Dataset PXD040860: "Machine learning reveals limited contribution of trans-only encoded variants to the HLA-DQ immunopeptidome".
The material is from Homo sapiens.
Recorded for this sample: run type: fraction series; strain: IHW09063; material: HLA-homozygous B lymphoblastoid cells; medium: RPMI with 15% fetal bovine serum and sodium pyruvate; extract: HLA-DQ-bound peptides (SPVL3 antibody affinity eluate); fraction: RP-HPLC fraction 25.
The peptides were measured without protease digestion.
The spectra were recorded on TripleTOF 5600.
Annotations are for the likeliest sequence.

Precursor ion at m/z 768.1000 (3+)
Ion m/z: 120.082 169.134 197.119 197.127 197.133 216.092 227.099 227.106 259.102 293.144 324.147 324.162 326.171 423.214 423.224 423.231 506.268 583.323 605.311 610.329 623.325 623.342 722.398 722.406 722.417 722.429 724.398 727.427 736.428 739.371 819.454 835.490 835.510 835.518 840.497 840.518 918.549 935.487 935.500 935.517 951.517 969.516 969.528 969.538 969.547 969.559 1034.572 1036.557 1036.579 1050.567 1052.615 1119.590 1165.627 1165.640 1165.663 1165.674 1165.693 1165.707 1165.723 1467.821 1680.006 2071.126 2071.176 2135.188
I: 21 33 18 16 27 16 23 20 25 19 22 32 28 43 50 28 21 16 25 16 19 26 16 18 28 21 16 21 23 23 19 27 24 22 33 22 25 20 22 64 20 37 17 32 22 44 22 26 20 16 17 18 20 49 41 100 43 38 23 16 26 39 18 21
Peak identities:
169.13,a2
197.13,b2
326.17,internal PEV
423.22,b4
583.32,y10(2+)
623.34,b6
722.41,b7
724.40,internal PVELRE
727.43,y6
835.49,b8
840.50,y7
918.55,b9-H2O
951.52,y8-H2O
969.54,y8
1036.56,b19(2+)
1050.57,b10
1119.59,b11-H2O
1165.66,y10
1467.82,y13
Ranking: {"VPPEVTVLTNSPVELREPNVL": "very strong"}
Mods: none | Mass error: +8.7 ppm | Explained intensity: 28% | Taxon: Homo sapiens | Observed mass: 2301.278 Da | Order taken from the database: V1-P2, P3-E4, V5-T6, T9-N10, P12-V13, R16-N19, V20-L21